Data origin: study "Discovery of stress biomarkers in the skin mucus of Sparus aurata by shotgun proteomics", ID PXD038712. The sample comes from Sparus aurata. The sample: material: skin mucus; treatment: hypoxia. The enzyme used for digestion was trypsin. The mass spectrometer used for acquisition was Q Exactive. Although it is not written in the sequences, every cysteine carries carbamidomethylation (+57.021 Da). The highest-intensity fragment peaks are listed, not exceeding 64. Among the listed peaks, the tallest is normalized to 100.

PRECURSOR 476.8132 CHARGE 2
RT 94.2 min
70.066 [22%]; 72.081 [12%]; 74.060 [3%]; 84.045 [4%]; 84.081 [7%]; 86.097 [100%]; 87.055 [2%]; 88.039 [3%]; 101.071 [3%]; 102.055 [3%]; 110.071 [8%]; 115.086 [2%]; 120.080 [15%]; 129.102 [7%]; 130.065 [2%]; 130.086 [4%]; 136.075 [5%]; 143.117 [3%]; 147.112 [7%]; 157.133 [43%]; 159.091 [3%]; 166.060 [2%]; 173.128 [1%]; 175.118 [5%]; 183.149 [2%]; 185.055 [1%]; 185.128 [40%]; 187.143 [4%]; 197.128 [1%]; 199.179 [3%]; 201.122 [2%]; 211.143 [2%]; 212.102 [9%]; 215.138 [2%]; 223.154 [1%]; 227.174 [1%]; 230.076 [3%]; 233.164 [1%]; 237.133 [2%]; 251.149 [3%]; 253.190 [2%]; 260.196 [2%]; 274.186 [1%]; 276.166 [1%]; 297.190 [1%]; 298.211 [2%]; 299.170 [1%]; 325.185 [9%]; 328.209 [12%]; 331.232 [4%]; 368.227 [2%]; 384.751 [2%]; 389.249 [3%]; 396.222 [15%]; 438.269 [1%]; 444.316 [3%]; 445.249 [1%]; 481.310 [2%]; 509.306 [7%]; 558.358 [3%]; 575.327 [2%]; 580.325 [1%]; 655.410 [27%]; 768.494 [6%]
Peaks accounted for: [(70.07, "immonium P"), (84.08, "immonium K-NH3"), (86.10, "immonium L/I"), (87.06, "immonium N"), (129.10, "y1-H2O+"), (130.09, "y1-NH3+"), (147.11, "y1+"), (157.13, "a2+"), (183.15, "int LP-CO"), (185.13, "b2+"), (199.18, "int LL-CO"), (211.14, "int LP"), (212.10, "int PN"), (227.17, "int LL"), (260.20, "y2+"), (298.21, "b3+"), (299.17, "int NIA"), (325.19, "int LPN"), (328.21, "y6++"), (331.23, "y3+"), (384.75, "y7++"), (396.22, "int PNIA"), (438.27, "int LLPN"), (444.32, "y4+"), (481.31, "a5+"), (509.31, "b5+"), (558.36, "y5+"), (655.41, "y6+"), (768.49, "y7+")]
First choice: ALLPNIAIK (firm, 99%)
Mods: none; Formula: C45H81N11O11; Monoisotopic mass: 951.6117 Da; Share of listed intensity explained: 76%; Bond coverage: 7 of 8; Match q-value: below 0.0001; Precursor neutral mass: 951.612 Da; Residues whose order the peaks leave open: A1-L2